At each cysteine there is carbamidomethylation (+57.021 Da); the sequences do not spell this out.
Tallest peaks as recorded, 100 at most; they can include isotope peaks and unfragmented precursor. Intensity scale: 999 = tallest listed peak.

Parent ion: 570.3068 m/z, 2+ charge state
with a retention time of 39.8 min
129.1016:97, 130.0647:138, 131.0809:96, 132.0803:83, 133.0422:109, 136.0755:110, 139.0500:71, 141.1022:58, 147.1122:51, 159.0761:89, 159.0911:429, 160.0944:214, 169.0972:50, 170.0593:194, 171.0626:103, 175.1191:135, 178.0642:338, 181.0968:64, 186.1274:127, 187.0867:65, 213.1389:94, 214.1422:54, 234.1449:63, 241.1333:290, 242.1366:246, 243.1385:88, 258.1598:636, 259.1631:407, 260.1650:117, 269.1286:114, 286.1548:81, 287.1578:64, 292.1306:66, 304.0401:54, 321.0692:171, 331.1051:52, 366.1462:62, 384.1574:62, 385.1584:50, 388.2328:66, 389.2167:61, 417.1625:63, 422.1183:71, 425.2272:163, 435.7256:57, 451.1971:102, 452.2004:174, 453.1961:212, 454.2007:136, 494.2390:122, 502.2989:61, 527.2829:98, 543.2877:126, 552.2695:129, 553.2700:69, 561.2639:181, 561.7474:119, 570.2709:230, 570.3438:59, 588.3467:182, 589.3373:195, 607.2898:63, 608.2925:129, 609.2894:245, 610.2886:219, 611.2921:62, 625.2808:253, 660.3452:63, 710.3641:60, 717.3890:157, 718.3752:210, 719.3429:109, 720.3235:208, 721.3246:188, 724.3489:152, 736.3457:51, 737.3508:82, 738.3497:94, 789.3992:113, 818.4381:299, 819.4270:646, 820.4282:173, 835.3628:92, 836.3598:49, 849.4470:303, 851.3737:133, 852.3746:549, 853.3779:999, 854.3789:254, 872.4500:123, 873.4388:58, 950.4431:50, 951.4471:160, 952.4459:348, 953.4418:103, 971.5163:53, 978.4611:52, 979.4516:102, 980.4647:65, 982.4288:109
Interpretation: APVTDLPANNK (90%)
Modifications: none
Elemental formula: C49H82N14O17
Calculated mass: 1138.5982 Da
Explained intensity: 4%
Source protein: Probable C4-dicarboxylate-transport transmembrane protein DctA (dctA, P71906)
Location: 8-18
Order taken from the database: A1-P2, T4-L6, P7-N10
Marked peaks: 147.1122 y1 | 543.2877 y5 | 872.4500 y8 | 971.5163 y9 | 169.0972 b2 | 129.1016 y1-H2O | 141.1022 a2
Probably co-isolated: CCTESLVNR (2+), giving 175.1191 y1 | 321.0692 b2 | 388.2328 y3 | 422.1183 b3 | 588.3467 y5 | 717.3890 y6 | 818.4381 y7 | 978.4611 y8

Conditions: Organism: Mycobacterium tuberculosis H37Rv. Enzyme used for proteolysis: trypsin. What were the spectra measured on? Orbitrap Eclipse.